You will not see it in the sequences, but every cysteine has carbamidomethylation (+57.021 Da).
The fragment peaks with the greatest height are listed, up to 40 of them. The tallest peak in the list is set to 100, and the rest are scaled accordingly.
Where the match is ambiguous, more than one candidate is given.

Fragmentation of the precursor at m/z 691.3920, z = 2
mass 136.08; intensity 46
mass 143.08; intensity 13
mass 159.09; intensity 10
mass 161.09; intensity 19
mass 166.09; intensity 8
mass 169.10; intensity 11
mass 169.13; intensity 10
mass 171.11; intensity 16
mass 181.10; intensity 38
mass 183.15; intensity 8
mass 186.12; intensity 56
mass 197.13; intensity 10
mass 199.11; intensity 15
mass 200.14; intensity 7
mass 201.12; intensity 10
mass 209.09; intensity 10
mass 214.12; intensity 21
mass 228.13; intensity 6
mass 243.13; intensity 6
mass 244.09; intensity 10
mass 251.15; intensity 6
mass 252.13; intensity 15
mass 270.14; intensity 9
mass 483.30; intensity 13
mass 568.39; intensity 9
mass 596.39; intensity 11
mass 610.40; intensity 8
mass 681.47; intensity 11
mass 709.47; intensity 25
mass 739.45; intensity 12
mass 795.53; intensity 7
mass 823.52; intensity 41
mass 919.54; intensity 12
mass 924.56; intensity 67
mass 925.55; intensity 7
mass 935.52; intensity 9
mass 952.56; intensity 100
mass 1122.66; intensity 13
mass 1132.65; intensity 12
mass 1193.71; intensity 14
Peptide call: NVLRIINEPTAAA (0.50); alternatively NVIRIINEPTAAA (0.25); alternatively NVIRILNEPTAAA (0.10); alternatively NVLRILNEPTAAA (0.10)
Explained peaks for the leading candidate:
| m/z | ion |
|---|---|
| 952.56 | b8 |
| 924.56 | a8 |
| 186.12 | a2 |
| 823.52 | b7 |
| 181.10 | internal PT-H2O |
| 709.47 | b6 |
| 214.12 | b2 |
| 161.09 | y2 |
| 171.11 | internal PT-CO |
| 199.11 | internal PT |
| 252.13 | internal PTA-H2O |
| 483.30 | b4 |
| 143.08 | y2-H2O |
| 1132.65 | b10-H2O |
| 596.39 | b5 |
| 681.47 | a6 |
| 244.09 | internal NE |
| 935.52 | b8-NH3 |
| 270.14 | internal PTA |
| 568.39 | a5 |
| 200.14 | internal IN-CO |
| 228.13 | internal IN |

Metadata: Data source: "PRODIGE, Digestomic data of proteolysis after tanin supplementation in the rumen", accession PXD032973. organism=Medicago x varia. The experiment did not involve protease digestion of the sample.